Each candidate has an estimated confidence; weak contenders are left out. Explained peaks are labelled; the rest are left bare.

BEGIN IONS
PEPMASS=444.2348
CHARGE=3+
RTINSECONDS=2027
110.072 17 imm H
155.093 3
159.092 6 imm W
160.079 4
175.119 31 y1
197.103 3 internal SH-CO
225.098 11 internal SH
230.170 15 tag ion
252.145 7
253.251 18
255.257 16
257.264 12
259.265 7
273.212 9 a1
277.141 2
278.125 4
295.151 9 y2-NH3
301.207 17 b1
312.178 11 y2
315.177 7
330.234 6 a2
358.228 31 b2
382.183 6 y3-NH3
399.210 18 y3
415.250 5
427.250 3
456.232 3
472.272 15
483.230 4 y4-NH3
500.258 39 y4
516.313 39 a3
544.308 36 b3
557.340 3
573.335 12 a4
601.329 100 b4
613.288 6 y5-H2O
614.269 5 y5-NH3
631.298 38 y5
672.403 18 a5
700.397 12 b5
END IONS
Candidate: (tmt)-AGWGVMTSHR
Posterior probability: 99%
Molecular formula: C55[13C]4H92N17[15N]O15S; Mass error: +0.8 ppm; Intensity explained: 82%; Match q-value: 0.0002; Protein match: phosphopyruvate hydratase (KIW84_031434, A0A9D4XT24); Position in protein: 372-381; Precursor neutral mass: 1329.683 Da

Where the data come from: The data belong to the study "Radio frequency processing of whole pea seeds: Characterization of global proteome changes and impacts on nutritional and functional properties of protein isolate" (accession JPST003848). The sample was sourced from Lathyrus oleraceus subsp. oleraceus. Conditions of this sample: material: seed protein isolate. The protease here was trypsin. The experiment used Q Exactive as its mass spectrometer.